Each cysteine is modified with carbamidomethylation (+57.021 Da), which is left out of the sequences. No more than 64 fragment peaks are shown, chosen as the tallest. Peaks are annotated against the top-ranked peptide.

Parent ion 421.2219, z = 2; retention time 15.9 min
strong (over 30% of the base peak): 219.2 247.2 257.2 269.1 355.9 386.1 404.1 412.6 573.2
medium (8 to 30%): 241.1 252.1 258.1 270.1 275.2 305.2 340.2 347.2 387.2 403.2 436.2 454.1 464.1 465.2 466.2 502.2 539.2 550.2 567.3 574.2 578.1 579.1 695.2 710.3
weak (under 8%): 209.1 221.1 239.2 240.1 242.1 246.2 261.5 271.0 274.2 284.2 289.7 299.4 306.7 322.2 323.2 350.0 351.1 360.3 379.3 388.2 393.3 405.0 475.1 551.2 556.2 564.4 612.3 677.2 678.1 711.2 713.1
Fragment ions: [(275.2, "y(2) +QK"), (502.2, "y(4) +NI"), (573.2, "y(5) +A"), (710.3, "y(6) +H"), (355.9, "y(6)^2"), (269.1, "b(2) +MH"), (340.2, "b(3) +A"), (454.1, "b(4) +N"), (567.3, "b(5) +I"), (695.2, "b(6) +Q"), (257.2, "y(2)-H2O"), (322.2, "b(3)-H2O"), (436.2, "b(4)-H2O"), (241.1, "a(2)"), (412.6, "precursor-H2O^2"), (574.2, "y(5) isotope"), (711.2, "y(6) isotope")]
Best match: MHANIQK
Certainty: 99%
Close rivals: none close
Mods: none; Calculated mass: 840.4276 Da; Cleavages seen: 6 of 6; Precursor neutral mass: 840.429 Da

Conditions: This one is from Bacillus subtilis subsp. subtilis NCIB 3610 = ATCC 6051 = DSM 10. The sample: strain: NCIB 3610; material: pellicle biofilm cells; time: 32 h. Cleaved with trypsin. Fragmentation mode: HCD. Low-resolution MS/MS; allow 0.5 m/z on fragment masses.